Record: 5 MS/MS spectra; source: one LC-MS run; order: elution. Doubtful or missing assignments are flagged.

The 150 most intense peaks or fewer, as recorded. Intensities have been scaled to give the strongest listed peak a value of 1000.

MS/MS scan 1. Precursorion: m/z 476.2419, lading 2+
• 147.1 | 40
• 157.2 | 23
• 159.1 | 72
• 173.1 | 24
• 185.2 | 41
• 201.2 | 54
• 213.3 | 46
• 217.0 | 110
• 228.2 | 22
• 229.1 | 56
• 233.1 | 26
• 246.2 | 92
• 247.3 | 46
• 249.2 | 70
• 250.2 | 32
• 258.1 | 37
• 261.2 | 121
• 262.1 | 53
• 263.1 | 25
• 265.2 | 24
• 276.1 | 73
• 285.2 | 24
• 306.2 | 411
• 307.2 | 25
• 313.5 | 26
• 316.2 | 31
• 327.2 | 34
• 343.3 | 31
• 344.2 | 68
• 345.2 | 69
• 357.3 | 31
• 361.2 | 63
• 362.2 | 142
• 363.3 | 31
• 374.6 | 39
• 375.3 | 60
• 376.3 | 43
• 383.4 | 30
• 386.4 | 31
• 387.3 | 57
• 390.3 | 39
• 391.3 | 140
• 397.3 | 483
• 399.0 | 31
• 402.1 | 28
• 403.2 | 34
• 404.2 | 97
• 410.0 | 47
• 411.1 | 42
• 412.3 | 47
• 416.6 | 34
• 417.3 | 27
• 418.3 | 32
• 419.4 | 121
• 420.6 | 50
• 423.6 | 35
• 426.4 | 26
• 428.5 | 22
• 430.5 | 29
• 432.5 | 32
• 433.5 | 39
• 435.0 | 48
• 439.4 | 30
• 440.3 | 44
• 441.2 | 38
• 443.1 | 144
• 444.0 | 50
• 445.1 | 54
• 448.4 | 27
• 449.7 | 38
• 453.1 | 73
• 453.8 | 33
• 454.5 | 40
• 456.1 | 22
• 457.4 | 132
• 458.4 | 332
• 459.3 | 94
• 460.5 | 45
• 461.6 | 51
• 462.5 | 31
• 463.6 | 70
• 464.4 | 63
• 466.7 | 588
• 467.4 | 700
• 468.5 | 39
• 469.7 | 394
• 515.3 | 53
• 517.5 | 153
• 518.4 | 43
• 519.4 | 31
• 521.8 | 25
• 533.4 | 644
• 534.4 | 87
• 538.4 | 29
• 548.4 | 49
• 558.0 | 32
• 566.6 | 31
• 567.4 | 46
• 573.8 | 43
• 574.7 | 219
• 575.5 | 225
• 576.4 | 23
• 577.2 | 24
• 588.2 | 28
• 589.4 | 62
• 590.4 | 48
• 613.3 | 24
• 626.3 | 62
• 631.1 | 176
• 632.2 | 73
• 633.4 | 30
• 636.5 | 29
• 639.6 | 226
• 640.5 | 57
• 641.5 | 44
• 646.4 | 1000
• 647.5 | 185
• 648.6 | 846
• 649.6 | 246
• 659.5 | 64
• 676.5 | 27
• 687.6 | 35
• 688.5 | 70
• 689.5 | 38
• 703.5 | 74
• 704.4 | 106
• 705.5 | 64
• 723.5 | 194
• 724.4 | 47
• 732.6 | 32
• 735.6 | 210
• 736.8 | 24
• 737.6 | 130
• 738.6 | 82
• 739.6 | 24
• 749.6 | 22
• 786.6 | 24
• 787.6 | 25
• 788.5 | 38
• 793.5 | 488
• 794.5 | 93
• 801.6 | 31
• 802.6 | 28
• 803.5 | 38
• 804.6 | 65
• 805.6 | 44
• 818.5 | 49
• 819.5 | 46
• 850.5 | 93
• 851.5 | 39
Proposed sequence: TGFIEQEK
Estimated confidence: confident, 99%
Source protein: Cell division protein FtsZ (ftsZ, P17865); Precursor neutral mass: 950.469 Da; Specificity: one end was not made by the enzyme
Assignments:
147.1,y1
276.1,y2
404.2,y3
533.4,y4
646.4,y5
793.5,y6
397.3,y6++
850.5,y7
159.1,b2
306.2,b3
419.4,b4
548.4,b5
676.5,b6
391.3,a4
467.4,precursor-H2O++
534.4,y4 iso1
647.5,y5 iso1
794.5,y6 iso1
851.5,y7 iso1

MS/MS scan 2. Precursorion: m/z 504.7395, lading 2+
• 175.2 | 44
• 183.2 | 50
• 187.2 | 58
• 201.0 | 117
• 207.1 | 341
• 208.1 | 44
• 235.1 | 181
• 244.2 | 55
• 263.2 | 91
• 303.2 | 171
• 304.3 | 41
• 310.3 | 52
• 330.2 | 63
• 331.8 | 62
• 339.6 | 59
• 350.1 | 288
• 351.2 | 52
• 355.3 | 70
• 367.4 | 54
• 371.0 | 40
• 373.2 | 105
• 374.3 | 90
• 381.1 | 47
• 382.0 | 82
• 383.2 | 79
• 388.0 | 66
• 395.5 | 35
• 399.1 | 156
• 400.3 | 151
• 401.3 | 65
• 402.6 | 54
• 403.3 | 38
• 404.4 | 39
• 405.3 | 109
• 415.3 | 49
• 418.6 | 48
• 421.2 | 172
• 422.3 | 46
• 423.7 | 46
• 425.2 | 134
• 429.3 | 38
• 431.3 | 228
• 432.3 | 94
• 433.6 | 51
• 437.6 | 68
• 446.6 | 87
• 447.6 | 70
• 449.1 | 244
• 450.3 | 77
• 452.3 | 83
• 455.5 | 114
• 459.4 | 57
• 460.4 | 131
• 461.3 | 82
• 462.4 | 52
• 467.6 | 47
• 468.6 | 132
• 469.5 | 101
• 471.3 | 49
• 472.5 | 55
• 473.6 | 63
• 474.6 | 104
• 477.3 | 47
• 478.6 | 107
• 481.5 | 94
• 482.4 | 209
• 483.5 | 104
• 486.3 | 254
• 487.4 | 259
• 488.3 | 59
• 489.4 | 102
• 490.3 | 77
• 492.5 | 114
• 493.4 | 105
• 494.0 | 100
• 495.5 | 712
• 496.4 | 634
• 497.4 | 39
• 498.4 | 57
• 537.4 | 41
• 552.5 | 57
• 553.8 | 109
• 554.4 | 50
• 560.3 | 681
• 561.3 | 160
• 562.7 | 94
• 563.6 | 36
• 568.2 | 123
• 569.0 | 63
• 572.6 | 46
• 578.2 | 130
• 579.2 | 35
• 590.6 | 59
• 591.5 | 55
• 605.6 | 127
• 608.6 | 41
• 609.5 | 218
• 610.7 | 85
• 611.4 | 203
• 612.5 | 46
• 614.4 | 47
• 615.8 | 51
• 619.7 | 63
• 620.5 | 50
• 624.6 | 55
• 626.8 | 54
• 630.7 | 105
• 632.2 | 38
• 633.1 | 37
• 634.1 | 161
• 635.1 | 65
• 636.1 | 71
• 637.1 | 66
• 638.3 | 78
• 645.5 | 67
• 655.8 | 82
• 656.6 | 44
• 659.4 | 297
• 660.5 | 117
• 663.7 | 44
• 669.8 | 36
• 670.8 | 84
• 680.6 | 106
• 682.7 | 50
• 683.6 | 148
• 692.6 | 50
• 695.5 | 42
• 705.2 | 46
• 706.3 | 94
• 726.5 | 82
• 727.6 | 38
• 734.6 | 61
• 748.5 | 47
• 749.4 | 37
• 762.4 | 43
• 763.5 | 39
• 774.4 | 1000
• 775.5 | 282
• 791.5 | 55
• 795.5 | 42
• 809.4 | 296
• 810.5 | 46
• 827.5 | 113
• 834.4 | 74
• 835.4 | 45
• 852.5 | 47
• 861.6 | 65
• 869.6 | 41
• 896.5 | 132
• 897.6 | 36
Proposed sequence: SFDVEQGAR
Estimated confidence: confident, 99%
Source protein: Cold shock protein CspC (cspC, P39158); Precursor neutral mass: 1007.464 Da; Specificity: one end was not made by the enzyme
Assignments:
175.2,y1
303.2,y3
560.3,y5
659.4,y6
774.4,y7
235.1,b2
350.1,b3
449.1,b4
578.2,b5
706.3,b6
834.4,b8
207.1,a2
431.3,y4 or b4-H2O
495.5,precursor-H2O++
351.2,b3 iso1
561.3,y5 iso1
579.2,b5 iso1
660.5,y6 iso1
775.5,y7 iso1
835.4,b8 iso1

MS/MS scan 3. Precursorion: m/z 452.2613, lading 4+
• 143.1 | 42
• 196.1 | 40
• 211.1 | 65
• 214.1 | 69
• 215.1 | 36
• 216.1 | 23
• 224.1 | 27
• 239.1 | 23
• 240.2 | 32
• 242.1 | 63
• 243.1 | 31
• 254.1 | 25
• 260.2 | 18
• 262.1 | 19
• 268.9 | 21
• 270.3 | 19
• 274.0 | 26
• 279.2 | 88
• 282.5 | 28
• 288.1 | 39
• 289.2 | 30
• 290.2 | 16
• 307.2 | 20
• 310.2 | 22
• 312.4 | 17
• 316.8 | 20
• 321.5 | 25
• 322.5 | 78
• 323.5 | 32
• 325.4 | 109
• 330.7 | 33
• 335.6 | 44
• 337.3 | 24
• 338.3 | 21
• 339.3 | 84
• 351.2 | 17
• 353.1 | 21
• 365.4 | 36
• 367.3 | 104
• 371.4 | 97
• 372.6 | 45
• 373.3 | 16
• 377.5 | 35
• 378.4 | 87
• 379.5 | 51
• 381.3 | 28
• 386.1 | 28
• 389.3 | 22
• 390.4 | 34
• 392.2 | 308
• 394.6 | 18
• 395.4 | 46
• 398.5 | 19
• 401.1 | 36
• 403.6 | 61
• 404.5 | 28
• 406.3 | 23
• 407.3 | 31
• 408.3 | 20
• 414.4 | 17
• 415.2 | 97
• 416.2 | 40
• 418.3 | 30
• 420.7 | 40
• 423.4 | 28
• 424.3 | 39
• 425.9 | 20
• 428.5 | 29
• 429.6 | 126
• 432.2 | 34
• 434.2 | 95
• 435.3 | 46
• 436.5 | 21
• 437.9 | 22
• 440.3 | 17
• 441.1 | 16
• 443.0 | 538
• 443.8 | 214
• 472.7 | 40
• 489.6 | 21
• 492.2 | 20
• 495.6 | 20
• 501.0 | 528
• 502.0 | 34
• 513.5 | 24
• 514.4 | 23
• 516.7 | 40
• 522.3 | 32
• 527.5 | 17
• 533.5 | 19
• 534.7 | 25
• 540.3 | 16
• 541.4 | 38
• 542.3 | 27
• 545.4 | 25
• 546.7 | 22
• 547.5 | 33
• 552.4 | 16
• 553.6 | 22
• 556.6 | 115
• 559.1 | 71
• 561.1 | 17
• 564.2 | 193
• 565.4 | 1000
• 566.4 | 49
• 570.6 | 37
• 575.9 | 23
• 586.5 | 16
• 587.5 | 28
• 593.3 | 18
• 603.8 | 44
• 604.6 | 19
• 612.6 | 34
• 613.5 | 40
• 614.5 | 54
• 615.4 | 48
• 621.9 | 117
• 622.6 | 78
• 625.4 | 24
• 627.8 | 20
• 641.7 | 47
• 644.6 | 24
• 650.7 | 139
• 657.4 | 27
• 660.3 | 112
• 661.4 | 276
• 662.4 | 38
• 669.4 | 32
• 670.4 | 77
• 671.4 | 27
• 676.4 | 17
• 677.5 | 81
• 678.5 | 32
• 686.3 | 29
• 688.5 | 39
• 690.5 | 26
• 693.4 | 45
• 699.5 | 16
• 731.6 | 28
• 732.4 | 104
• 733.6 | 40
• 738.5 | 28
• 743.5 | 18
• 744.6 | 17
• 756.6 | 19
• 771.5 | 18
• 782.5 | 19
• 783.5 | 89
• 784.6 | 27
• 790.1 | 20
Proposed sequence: IAHNAGLEGSVIVERLK
Estimated confidence: confident, 99%
Source protein: Chaperonin GroEL (groEL, P28598); Precursor neutral mass: 1805.016 Da; Specificity: one end was not made by the enzyme
Assignments:
545.4,y4
644.6,y5
501.0,y9++
621.9,y11++
415.2,y11+++
650.7,y12++
434.2,y12+++
564.2,b6
677.5,b7
339.3,b7++
556.6,y10-H2O++
660.3,b7-NH3
565.4,y10++ or y16+++
678.5,b7 iso1

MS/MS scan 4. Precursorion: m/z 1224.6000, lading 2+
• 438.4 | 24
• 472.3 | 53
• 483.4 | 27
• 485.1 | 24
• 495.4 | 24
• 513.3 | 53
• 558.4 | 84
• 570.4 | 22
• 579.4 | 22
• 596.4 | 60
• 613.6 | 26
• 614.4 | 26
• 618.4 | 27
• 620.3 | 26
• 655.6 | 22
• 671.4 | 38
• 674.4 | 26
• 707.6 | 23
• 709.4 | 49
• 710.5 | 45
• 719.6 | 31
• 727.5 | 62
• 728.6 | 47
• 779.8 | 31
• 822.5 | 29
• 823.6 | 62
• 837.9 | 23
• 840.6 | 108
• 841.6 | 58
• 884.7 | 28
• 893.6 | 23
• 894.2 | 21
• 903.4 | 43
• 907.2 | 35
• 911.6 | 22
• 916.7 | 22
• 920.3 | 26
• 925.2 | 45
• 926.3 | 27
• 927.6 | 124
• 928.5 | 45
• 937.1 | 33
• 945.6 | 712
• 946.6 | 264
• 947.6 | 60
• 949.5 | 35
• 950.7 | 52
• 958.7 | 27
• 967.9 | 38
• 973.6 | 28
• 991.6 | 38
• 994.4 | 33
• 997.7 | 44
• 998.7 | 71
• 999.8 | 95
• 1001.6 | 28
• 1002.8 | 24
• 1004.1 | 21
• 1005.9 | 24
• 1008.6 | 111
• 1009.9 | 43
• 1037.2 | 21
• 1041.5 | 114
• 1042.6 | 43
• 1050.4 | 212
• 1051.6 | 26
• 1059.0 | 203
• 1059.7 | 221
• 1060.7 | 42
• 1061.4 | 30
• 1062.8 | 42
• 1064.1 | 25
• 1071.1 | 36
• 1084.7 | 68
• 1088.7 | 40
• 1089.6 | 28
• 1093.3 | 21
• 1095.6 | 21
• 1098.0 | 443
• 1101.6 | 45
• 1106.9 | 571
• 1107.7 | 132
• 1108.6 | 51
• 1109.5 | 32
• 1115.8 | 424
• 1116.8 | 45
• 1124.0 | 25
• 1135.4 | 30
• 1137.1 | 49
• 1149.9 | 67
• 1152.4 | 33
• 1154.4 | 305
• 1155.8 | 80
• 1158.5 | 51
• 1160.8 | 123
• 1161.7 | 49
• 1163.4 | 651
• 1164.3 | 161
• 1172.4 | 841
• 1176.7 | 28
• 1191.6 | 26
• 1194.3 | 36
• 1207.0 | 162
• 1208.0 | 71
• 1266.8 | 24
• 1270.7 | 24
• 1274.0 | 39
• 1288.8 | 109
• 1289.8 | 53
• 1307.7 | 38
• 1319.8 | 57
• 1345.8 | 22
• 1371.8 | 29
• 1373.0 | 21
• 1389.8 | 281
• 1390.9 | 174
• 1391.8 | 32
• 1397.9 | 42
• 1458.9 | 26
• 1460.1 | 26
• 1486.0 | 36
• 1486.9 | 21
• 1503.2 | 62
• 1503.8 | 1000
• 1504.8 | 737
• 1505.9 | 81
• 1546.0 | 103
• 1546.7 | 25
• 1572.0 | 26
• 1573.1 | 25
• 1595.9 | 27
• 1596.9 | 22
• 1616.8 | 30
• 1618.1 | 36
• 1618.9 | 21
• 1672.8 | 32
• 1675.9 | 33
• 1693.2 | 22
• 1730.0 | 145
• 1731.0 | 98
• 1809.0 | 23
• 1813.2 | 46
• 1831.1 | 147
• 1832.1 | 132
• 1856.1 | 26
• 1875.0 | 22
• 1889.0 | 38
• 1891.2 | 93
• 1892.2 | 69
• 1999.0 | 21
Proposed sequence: LAEEDPTFRTQTNPETGQTIIS
Estimated confidence: confident, 99%
Source protein: Elongation factor G (fusA, P80868); Precursor neutral mass: 2447.185 Da; Specificity: one end was not made by the enzyme
Assignments:
618.4,y6
719.6,y7
945.6,y9
1546.0,y14
1891.2,y17
558.4,b5
655.6,b6
903.4,b8
1503.8,b13
1730.0,b15
1831.1,b16
1008.6,b18++
1115.8,b20++
1172.4,b21++
927.6,y9-H2O
1675.9,y15-NH3
1041.5,b9-H2O
1999.0,b18-NH3
999.8,b18-H2O++
1106.9,b20-H2O++
1163.4,b21-H2O++
1059.0,b19++ or y19-H2O++
1059.7,y10 or b9
1160.8,y11 or b10
1288.8,y12 or b11
1389.8,y13 or b12
946.6,y9 iso1
1504.8,b13 iso1
1731.0,b15 iso1
1832.1,b16 iso1
1892.2,y17 iso1

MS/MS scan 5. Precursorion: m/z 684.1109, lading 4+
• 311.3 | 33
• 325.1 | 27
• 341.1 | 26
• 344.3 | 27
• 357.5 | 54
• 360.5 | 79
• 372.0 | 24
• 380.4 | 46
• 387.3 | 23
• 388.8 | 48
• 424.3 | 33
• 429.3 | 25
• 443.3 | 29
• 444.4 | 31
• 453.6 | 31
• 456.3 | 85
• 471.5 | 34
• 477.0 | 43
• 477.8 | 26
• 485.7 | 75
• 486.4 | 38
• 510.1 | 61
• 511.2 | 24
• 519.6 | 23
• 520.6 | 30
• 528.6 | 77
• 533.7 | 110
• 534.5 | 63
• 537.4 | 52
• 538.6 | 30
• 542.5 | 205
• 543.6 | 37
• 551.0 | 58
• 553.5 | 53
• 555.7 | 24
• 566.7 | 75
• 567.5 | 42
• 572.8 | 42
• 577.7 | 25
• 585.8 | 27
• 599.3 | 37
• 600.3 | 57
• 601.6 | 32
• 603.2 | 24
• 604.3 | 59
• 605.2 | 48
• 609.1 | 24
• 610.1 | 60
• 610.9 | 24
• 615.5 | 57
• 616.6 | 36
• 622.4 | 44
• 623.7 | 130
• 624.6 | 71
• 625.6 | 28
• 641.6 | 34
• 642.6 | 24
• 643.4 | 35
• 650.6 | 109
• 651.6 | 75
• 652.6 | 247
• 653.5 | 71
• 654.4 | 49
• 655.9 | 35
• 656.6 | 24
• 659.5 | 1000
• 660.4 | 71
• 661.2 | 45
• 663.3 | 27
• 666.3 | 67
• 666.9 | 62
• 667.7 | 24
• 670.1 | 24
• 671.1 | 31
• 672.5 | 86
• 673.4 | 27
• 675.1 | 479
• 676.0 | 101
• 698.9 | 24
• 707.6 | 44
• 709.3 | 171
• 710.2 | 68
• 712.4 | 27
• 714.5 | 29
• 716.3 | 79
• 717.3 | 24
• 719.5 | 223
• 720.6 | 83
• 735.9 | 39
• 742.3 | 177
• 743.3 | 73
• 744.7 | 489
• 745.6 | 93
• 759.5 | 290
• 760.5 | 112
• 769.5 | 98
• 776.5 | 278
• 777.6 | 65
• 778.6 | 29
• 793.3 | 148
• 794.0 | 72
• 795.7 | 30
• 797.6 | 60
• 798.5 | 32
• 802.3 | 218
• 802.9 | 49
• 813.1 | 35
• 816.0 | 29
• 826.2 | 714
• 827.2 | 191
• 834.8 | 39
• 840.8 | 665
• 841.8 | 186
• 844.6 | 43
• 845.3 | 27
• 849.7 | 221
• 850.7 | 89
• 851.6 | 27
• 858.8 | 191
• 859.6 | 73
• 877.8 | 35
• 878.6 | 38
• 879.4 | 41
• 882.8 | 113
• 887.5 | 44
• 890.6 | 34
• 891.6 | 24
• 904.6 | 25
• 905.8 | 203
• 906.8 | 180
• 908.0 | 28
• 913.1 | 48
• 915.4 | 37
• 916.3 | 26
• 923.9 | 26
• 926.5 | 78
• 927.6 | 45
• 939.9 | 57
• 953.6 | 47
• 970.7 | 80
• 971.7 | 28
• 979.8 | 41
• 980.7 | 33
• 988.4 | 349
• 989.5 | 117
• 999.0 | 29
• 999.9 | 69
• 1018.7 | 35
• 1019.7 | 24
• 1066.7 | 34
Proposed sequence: QC[Carbamidomethyl]RTNVPNIYAIGDIIEGPPLAH[Carbamidomethyl]K
Estimated confidence: likely, 65%
Precursor neutral mass: 2732.414 Da
Assignments:
719.5,y6
776.5,y7
905.8,y8
1018.7,y9
652.6,y12++
709.3,y13++
826.2,y15++
882.8,y16++
988.4,y18++
759.5,b6
542.5,b9++
802.3,b14++
858.8,b15++
849.7,b15-H2O++
659.5,b11++ or y18+++
744.7,y14++ or b13++
970.7,b17-H2O++ or b8
720.6,y6 iso1
760.5,b6 iso1
777.6,y7 iso1
1019.7,y9 iso1

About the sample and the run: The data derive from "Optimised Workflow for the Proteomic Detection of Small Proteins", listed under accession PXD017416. Material from Bacillus subtilis subsp. subtilis str. 168 was analysed. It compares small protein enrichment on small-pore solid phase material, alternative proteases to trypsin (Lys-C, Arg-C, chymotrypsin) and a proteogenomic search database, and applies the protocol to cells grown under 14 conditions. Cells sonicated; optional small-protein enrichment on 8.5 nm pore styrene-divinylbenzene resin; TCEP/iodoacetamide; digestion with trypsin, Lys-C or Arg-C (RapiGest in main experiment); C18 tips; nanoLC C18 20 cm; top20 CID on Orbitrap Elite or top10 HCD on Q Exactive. Sample details: strain: 168 trp+; material: cells (intracellular proteins); extract: Lys-C digest; method: LTQ Orbitrap Elite, CID. Peptides were produced with trypsin as the protease. Fragmentation was done with CID. Fragment masses are of low resolution, good to about 0.5 m/z.